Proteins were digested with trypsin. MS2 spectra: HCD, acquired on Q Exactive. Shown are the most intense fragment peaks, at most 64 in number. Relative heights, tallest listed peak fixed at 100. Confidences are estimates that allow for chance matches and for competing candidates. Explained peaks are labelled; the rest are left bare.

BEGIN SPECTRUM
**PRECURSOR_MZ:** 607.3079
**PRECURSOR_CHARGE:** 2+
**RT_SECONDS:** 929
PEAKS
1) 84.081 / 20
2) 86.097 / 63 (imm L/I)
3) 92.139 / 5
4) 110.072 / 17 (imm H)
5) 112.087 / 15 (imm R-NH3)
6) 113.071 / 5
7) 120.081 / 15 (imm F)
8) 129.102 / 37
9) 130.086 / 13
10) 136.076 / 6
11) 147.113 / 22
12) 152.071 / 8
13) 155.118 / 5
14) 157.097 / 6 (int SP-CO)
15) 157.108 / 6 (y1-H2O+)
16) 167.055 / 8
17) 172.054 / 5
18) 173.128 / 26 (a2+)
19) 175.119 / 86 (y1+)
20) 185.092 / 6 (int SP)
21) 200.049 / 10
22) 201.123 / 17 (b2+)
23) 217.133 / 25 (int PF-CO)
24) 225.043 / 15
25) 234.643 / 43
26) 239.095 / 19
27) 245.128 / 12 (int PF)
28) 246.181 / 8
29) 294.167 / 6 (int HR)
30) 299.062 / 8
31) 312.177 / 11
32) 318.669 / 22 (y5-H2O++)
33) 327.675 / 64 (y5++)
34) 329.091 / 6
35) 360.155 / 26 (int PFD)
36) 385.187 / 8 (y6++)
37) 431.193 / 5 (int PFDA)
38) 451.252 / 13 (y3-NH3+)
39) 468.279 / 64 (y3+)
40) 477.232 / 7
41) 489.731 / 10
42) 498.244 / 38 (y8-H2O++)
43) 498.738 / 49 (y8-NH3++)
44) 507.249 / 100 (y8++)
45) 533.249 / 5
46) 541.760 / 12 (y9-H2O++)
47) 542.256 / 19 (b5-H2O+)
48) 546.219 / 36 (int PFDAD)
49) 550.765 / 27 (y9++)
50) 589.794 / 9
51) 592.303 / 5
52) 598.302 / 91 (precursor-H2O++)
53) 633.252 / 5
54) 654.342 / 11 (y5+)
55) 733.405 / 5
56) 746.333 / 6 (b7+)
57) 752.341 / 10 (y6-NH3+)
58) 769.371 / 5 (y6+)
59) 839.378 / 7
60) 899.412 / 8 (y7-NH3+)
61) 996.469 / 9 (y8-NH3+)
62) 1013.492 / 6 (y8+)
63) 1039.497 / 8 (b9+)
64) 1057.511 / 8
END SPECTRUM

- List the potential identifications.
  LSPFDADHRR, confident, 99%

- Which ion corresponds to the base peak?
  That peak, m/z 507.249, is y8++: the last 8 residues (PFDADHRR), charge 2+.

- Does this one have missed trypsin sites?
  1 altogether: after R9.

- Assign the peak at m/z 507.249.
  m/z 507.249 is assigned as y8++, that is, the last 8 residues (PFDADHRR), charge 2+.